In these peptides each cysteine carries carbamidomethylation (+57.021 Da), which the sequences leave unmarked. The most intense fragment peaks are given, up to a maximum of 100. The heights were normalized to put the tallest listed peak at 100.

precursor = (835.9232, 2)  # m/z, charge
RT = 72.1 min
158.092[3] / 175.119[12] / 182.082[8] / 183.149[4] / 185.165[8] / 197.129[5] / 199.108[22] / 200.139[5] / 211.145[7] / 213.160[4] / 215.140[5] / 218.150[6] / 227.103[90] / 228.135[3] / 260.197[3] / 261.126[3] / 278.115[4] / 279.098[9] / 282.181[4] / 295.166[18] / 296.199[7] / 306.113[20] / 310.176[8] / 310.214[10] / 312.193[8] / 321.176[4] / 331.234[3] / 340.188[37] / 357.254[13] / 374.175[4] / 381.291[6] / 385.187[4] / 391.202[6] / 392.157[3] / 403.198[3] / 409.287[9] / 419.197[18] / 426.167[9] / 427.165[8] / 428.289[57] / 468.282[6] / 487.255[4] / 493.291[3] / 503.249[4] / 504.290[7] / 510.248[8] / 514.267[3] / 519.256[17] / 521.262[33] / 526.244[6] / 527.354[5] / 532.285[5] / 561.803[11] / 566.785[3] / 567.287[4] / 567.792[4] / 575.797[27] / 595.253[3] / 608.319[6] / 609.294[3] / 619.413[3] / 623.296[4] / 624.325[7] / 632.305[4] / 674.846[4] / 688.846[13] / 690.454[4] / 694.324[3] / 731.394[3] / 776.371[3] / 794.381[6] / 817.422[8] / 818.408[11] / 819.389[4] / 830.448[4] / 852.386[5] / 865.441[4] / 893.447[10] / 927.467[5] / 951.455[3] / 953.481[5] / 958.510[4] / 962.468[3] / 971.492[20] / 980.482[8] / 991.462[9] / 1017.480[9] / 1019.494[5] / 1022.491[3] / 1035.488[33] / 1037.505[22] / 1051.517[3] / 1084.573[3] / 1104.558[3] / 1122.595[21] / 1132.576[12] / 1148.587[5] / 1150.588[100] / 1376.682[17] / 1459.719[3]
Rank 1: KAVGHDGEVSGLPEIY
Reliability: 0.99
Modifications: none | Molecular formula: C74H115N19O25 | Intensity explained: 40% | Backbone bonds with an ion: 11 of 15 | Termini: one end was not made by the enzyme | Residues whose order the peaks leave open: K1-A2, V3-H5, G7-E8
Fragment ions: 182.082 -> y1, 200.139 -> b2, 228.135 -> internal AVG, 282.181 -> b3-NH3, 295.166 -> y2, 340.188 -> internal LPE, 493.291 -> b5, 503.249 -> y4-H2O, 510.248 -> b11-H2O 2+, 519.256 -> b11 2+, 521.262 -> y4, 567.287 -> b12-NH3 2+, 567.792 -> b12-NH3 2+ isotope, 575.797 -> b12 2+, 608.319 -> b6, 624.325 -> b13 2+, 688.846 -> b14 2+, 776.371 -> b8-H2O, 794.381 -> b8, 893.447 -> b9, 962.468 -> b10-H2O, 980.482 -> b10, 1019.494 -> b11-H2O, 1037.505 -> b11, 1122.595 -> a12, 1132.576 -> b12-H2O, 1150.588 -> b12, 1376.682 -> b14

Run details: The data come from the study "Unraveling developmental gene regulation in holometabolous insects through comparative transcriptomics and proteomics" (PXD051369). The sample was taken from Bombyx mori. Sample details: material: whole animal; time: pupa, day 3 post-pupation; stage: pupa. Proteins were digested with trypsin. Peptides were fragmented with HCD and the spectra were recorded on Orbitrap Exploris 480.